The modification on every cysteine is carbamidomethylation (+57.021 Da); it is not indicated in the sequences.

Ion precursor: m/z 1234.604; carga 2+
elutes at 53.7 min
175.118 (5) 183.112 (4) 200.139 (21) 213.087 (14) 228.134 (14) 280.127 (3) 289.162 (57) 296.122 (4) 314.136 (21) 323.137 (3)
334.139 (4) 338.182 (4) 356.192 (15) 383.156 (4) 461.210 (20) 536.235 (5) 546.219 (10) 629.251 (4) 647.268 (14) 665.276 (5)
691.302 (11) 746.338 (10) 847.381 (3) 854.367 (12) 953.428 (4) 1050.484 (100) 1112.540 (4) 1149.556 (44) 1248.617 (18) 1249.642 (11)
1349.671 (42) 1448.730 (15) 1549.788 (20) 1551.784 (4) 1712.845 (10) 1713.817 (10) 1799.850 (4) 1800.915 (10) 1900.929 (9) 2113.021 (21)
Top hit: NLQPDTSYTVTVVPVYTEGDGGR
P(correct): 99%
Modifications: none
Calculated mass: 2467.1867 Da
Explained intensity: 83%
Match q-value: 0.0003
Source protein: Collagen alpha-1(XII) chain (COL12A1, Q99715)
Location: 1902-1924
Measured neutral mass: 2467.193 Da
Interpreted peaks:
175.118 (5)[y1] 183.112 (4)[unknown] 200.139 (21)[a2] 213.087 (14)[PD internal] 228.134 (14)[b2] 280.127 (3)[unknown] 289.162 (57)[y3] 296.122 (4)[PDT-H2O internal] 314.136 (21)[PDT internal] 323.137 (3)[unknown]
334.139 (4)[unknown] 338.182 (4)[b3-H2O] 356.192 (15)[b3] 383.156 (4)[unknown] 461.210 (20)[y5] 536.235 (5)[unknown] 546.219 (10)[unknown] 629.251 (4)[unknown] 647.268 (14)[unknown] 665.276 (5)[PDTSYT internal]
691.302 (11)[y7] 746.338 (10)[unknown] 847.381 (3)[unknown] 854.367 (12)[y8] 953.428 (4)[y9] 1050.484 (100)[y10] 1112.540 (4)[y21-NH3(2+)] 1149.556 (44)[y11] 1248.617 (18)[y12] 1249.642 (11)[unknown]
1349.671 (42)[y13] 1448.730 (15)[y14] 1549.788 (20)[y15] 1551.784 (4)[unknown] 1712.845 (10)[y16] 1713.817 (10)[unknown] 1799.850 (4)[y17] 1800.915 (10)[unknown] 1900.929 (9)[y18] 2113.021 (21)[y20]

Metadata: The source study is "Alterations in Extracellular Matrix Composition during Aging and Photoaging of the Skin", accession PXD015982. Sample source (organism): Homo sapiens. Experimental condition: material: skin, hip. Proteolysis was carried out with trypsin. Instrument for these spectra: LTQ Orbitrap Velos.